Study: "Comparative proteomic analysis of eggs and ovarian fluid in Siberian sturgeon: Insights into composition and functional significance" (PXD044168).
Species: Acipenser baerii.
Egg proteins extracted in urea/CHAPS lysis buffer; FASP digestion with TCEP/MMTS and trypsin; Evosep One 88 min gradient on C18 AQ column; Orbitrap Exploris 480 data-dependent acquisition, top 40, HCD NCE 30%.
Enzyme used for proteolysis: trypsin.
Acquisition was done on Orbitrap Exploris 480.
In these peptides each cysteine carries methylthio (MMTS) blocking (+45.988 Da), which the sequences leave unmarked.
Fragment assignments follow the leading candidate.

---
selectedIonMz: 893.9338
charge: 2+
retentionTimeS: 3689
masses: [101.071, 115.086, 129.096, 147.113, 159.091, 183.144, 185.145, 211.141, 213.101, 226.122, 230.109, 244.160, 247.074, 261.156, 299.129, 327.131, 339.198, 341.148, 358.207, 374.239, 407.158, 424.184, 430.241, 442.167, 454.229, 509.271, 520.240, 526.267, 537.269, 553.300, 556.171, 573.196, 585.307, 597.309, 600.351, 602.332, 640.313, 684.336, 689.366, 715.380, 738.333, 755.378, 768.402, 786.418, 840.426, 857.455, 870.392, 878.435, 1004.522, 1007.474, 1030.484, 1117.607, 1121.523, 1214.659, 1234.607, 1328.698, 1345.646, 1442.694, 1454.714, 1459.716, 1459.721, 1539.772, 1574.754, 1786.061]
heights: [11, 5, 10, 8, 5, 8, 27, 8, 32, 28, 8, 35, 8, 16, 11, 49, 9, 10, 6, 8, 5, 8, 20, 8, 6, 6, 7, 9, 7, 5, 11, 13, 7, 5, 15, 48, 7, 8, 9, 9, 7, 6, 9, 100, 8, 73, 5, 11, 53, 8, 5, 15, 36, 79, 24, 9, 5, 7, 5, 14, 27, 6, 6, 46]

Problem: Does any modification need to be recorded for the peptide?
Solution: No, none to report.

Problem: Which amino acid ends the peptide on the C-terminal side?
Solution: The residue is lysine (K).

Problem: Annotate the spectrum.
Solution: y1+ = 147.113; b2+ = 247.074; y2+ = 261.156; internal PDN = 327.131; y3+ = 374.239; internal PDNP = 424.184; internal PSPML = 526.267; internal PDNPL = 537.269; b5-NH3+ = 556.171; b5+ = 573.196; y5-NH3+ = 585.307; y5+ = 602.332; internal PSPMLN = 640.313; internal PDNPLF = 684.336; y6+ = 689.366; y7-H2O+ = 768.402; y7+ = 786.418; y8-NH3+ = 840.426; y8+ = 857.455; y9+ = 1004.522; y10+ = 1117.607; y11+ = 1214.659; y12+ = 1328.698

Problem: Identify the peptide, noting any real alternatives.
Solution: MDPDNPLFAPSPMLNK
ID confidence: 0.90

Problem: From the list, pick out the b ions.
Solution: b2 and b5.

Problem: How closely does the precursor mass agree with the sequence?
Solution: Taking 893.9288 as the calculated m/z, the error equals +5.6 ppm.

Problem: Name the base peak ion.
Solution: m/z 786.418 is assigned as y7+, that is, the last 7 residues (PSPMLNK), charge 1+.